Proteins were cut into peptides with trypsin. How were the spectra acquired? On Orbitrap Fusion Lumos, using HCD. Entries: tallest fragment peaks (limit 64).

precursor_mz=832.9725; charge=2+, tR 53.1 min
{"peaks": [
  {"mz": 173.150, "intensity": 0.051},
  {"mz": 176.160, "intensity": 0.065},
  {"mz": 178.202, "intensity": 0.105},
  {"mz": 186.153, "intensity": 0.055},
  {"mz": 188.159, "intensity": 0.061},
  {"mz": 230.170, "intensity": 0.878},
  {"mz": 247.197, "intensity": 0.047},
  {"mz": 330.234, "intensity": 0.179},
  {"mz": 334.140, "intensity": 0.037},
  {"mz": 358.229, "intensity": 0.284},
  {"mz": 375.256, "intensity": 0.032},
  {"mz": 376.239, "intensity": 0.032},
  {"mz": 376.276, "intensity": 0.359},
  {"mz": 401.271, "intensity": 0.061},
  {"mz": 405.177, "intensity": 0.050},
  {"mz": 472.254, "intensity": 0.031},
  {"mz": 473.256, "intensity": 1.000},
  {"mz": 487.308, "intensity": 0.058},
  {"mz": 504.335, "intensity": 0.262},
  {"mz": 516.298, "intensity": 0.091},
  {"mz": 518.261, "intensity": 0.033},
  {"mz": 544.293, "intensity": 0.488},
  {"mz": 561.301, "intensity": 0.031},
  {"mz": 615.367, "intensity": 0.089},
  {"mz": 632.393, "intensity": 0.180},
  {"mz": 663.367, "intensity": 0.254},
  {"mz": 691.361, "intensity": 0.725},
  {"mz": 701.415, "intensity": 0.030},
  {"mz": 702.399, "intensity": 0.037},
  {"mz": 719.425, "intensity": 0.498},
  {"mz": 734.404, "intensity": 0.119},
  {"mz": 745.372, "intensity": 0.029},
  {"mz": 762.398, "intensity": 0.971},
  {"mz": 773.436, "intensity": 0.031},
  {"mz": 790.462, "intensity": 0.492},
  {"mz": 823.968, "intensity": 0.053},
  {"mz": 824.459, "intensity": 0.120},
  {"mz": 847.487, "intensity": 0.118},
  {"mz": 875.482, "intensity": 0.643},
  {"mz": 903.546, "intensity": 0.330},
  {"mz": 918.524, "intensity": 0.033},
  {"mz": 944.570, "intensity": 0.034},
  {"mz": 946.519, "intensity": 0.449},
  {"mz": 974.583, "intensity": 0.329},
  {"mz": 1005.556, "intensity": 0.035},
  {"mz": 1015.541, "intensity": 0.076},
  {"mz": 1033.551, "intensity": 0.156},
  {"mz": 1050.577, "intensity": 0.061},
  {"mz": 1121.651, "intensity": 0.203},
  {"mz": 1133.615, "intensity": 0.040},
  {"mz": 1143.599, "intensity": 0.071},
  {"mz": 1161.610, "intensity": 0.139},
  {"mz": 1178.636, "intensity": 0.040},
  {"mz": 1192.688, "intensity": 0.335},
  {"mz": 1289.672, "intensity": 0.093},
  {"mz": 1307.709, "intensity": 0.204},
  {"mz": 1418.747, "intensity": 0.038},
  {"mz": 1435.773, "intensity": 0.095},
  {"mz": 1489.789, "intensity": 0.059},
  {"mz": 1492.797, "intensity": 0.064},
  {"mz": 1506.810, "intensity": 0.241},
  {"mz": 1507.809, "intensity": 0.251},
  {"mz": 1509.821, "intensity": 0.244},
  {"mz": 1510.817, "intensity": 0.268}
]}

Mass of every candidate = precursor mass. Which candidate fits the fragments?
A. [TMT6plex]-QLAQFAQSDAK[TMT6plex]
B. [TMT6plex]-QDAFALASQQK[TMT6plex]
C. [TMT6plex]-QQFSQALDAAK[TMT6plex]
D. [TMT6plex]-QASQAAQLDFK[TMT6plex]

Option B, [TMT6plex]-QDAFALASQQK[TMT6plex]. Counting the matched b and y ions gives 4 for A, 20 for B, 4 for C and 5 for D.

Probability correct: 0.99
Assignments: whole tag 230.170, a1 330.234, DAF internal 334.140, b1 358.229, y1 376.276, DAFA internal 405.177, b2 473.256, y2-NH3 487.308, y2 504.335, a3 516.298, b3 544.293, y3-NH3 615.367, y3 632.393, a4 663.367, b4 691.361, y4-H2O 701.415, y4-NH3 702.399, y4 719.425, a5 734.404, b5-NH3 745.372, b5 762.398, y5-NH3 773.436, y5 790.462, precursor-H2O^2+ 823.968, precursor-NH3^2+ 824.459, a6 847.487, b6 875.482, y6 903.546, a7 918.524, b7 946.519, y7 974.583, a8 1005.556, b8-H2O 1015.541, b8 1033.551, y8 1121.651, a9 1133.615, b9-H2O 1143.599, b9 1161.610, y9 1192.688, b10 1289.672, y10 1307.709